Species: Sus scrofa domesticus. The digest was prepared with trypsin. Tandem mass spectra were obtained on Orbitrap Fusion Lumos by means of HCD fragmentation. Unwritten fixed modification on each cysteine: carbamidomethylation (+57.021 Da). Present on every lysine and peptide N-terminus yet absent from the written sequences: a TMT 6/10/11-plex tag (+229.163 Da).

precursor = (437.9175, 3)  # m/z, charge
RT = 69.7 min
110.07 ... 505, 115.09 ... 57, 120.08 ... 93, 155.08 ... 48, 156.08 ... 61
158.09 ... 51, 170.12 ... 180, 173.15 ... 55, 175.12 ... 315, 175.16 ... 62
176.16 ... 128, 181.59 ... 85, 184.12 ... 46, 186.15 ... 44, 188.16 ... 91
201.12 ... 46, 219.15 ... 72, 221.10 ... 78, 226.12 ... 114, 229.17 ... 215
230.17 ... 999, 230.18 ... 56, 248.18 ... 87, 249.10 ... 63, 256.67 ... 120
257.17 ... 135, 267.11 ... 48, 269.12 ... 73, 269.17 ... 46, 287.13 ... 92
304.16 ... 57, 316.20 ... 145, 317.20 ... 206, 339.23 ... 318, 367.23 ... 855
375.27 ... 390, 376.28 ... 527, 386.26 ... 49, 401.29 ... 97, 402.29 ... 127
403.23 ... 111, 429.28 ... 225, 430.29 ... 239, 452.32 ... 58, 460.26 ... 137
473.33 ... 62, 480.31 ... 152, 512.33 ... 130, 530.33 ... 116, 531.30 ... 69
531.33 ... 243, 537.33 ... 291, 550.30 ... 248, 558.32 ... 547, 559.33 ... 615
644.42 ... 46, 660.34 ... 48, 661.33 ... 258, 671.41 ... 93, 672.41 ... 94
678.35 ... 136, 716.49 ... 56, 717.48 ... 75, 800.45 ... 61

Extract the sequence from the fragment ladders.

The precursor, m/z 437.9175 with charge state 3+, has neutral mass 1310.731 Da.

y fragments, read from the C-terminus, starting with one water and one proton (19.018):
y1 175.12: +156.10 = R
y2 304.16: +129.04 = E
y3 403.23: +99.07 = V
y4 550.30: +147.07 = F
y5 678.35: +128.05 = Q
Last y ion to MH+: 633.39 = residues not identified by this step

Stepping through the b ions from the N-terminus, beginning from a proton (1.007):
b1 367.23: +366.22 = H with the terminal +229.16
b2 480.31: +113.08 = L/I
b3 537.33: +57.02 = G

Given the precursor mass, the b ion at 537.33 and the y ion at 678.35 break bonds that are 97.07 apart: P

Peptide: HLGPQFVER | calculated mass: 1310.730 Da. The masses do not tell L from I, so that choice is not read from the ladders.

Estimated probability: 0.99
Fragment annotation: 110.07 -> immonium H; 120.08 -> immonium F; 158.09 -> y1-NH3+; 175.12 -> y1+; 184.12 -> b1++; 230.17 -> cleaved tag; 269.17 -> b3++; 287.13 -> y2-NH3+; 304.16 -> y2+; 339.23 -> a1+; 367.23 -> b1+; 403.23 -> y3+; 452.32 -> a2+; 480.31 -> b2+; 537.33 -> b3+; 550.30 -> y4+; 660.34 -> y5-H2O+; 661.33 -> y5-NH3+; 678.35 -> y5+